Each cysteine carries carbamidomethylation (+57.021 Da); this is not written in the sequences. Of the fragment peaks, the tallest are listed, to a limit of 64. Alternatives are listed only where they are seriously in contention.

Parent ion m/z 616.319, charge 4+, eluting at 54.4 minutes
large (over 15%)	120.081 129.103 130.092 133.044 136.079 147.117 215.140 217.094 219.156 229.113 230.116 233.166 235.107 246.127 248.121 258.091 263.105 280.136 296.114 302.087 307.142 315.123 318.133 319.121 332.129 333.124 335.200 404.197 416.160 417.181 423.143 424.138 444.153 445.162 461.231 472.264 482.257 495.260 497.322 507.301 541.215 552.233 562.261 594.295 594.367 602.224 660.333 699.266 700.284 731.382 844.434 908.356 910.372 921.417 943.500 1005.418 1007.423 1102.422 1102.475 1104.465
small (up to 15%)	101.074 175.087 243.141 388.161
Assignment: ASLNHAHLVVSTSLQCYVFSTK (low)
Interpreted peaks:
482.257,y4
594.295,b6
844.434,b8
943.500,b9
120.081,F immonium
133.044,C(cam) immonium

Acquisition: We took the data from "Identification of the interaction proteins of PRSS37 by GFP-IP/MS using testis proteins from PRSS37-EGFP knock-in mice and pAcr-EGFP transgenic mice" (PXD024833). The sample analysed here came from Mus musculus. Recorded for this sample: material: testis; genotype: PRSS37-EGFP knock-in heterozygous; extract: anti-GFP immunoprecipitation. The peptides come from proteins digested with trypsin. Instrument used: TripleTOF 5600.